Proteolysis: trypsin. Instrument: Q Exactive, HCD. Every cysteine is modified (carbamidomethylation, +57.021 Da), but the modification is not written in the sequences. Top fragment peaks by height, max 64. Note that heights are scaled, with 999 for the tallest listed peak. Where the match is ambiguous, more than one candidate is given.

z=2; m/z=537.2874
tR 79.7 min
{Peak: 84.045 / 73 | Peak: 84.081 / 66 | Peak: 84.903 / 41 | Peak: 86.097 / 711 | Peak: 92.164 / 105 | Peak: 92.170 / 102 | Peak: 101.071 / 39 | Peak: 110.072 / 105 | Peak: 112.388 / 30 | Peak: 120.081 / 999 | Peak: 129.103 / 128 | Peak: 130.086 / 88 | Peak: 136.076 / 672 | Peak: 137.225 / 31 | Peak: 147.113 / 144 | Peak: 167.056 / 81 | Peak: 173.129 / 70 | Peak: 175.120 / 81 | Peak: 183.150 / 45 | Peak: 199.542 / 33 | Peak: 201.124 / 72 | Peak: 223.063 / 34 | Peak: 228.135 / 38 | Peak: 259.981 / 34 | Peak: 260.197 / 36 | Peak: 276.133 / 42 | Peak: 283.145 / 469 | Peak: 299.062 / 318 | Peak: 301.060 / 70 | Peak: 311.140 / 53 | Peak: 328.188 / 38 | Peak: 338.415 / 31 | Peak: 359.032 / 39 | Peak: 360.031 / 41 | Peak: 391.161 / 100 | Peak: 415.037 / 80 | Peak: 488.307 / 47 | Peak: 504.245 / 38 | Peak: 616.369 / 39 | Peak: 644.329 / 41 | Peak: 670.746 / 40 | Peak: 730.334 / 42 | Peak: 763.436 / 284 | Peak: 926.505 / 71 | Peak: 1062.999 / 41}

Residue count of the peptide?
The peptide has 8 residues.

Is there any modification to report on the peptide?
No, none.

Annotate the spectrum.
84.045: imm(Q-NH3), 84.081: imm(K-NH3), 86.097: imm(L/I), 101.071: imm(Q), 120.081: imm(F), 129.103: y1-H2O, 130.086: y1-NH3, 136.076: imm(Y), 147.113: y1, 260.197: y2, 276.133: internal FQ, 283.145: a2, 311.140: b2, 391.161: internal FQD, 488.307: y4, 504.245: internal FQDL, 616.369: y5, 763.436: y6, 926.505: y7

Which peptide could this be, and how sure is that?
FYFQDLIK - 0.99

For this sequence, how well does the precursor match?
The calculated m/z comes out at 537.2869, for an error of +0.9 ppm.